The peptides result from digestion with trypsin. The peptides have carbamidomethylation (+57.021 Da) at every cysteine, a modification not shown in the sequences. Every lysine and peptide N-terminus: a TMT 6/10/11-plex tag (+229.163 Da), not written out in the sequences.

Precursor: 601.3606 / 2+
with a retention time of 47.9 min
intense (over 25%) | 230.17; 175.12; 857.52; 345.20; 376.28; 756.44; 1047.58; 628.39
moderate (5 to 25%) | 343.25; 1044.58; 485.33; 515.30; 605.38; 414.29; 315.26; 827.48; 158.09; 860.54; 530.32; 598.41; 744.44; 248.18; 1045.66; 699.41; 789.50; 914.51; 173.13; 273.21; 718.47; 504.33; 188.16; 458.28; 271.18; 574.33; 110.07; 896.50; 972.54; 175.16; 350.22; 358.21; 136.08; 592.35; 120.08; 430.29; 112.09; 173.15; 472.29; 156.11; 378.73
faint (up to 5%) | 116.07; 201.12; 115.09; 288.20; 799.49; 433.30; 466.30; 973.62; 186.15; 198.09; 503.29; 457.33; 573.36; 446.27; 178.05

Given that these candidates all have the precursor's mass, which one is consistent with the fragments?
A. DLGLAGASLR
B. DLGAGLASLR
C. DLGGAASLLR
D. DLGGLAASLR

Answer: A
The number of matched b and y ions is 14 for A, 11 for B, 8 for C and 11 for D.

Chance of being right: 99%
Fragment ions: {"112.09": "imm(R-NH3)", "158.09": "y1-NH3", "175.12": "y1", "230.17": "whole tag", "271.18": "y2-NH3", "288.20": "y2", "345.20": "b1", "358.21": "y3-NH3", "430.29": "a2", "446.27": "y4", "458.28": "b2", "503.29": "y5", "515.30": "b3", "574.33": "y6", "592.35": "prec-H2O 2+", "628.39": "b4", "744.44": "y8", "756.44": "b6", "799.49": "a7", "827.48": "b7", "857.52": "y9", "896.50": "b8-H2O", "914.51": "b8"}